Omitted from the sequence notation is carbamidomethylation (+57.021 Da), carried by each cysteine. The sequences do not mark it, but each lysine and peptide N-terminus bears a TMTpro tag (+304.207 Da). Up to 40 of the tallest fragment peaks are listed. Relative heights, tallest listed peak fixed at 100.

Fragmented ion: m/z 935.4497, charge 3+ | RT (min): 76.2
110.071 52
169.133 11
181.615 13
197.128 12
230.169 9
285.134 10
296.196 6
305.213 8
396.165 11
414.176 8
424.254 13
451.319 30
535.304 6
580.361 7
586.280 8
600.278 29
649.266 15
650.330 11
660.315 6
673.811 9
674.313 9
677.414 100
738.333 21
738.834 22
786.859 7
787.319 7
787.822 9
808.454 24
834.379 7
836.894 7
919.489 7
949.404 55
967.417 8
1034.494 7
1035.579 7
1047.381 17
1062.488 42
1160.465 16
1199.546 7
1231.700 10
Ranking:
- TEDS[+79.9663]DDIHFEPVVQMPEK (almost certain, 99%)
Mods: phosphorylation on S4; Chemical formula: C107[13C]14H189N24[15N]4O43PS; Theoretical neutral mass: 2803.3273 Da; Error: -0.0 ppm; Intensity explained: 91%; Residues the ladder does not order: T1-E2, S4-D6, F9-E10, P11-V12, V13-Q14
Identified fragments: 110.071 immonium H; 169.133 internal PV-CO; 197.128 internal PV; 285.134 internal HF; 296.196 internal PVV; 305.213 tag ion; 396.165 internal HFE-H2O; 414.176 internal HFE; 424.254 internal PVVQ; 451.319 y1; 535.304 b2; 580.361 y2; 600.278 b8-H3PO4++; 649.266 b8++; 650.330 b3; 673.811 b9-H3PO4++; 674.313 b9-H3PO4++ 13C; 677.414 y3; 738.333 b10-H3PO4++; 738.834 b10-H3PO4++ 13C; 786.859 b11-H3PO4++; 787.319 b10++; 787.822 b10++ 13C; 808.454 y4; 834.379 b5-H3PO4; 919.489 y5-NH3; 949.404 b6-H3PO4; 1035.579 y6; 1047.381 b6; 1062.488 b7-H3PO4; 1160.465 b7; 1199.546 b8-H3PO4; 1231.700 y8

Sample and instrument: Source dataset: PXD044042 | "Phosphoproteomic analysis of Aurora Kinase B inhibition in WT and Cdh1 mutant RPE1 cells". Source species: Homo sapiens. Sample details: strain: RPE1; material: cells; tmt mix: wild type and Cdh1 mutant, barasertib and untreated. Digestion of the proteins employed trypsin. Instrument = Orbitrap Eclipse; fragmentation = HCD.